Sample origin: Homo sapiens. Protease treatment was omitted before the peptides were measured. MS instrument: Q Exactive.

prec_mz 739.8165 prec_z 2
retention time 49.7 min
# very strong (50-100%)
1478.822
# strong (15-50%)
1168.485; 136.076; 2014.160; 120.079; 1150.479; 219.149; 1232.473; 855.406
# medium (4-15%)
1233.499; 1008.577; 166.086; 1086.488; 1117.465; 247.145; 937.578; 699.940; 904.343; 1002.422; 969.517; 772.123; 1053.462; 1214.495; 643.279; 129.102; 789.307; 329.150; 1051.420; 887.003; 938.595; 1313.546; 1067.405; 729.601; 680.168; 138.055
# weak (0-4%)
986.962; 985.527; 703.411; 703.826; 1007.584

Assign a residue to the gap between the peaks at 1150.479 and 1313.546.
They sit 163.067 apart, and that matches tyrosine (Y) (residue mass 163.063).

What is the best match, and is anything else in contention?
VFDDM(+15.99)PRSADYF
Probability: 0.99

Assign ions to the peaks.
1168.485 → y10-CH4SO
136.076 → immonium Y
120.079 → immonium F
1150.479 → b10
219.149 → a2
1232.473 → y10
855.406 → y7
166.086 → y1
1086.488 → b10-CH4SO
1117.465 → y9
247.145 → b2
1002.422 → y8
1053.462 → y9-CH4SO
1214.495 → y10-H2O
329.150 → y2
1313.546 → b11

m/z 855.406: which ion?
The ion y7 accounts for m/z 855.406: the last 7 residues (PRSADYF), charge 1+.

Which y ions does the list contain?
y1, y2, y7, y8, y9 and y10.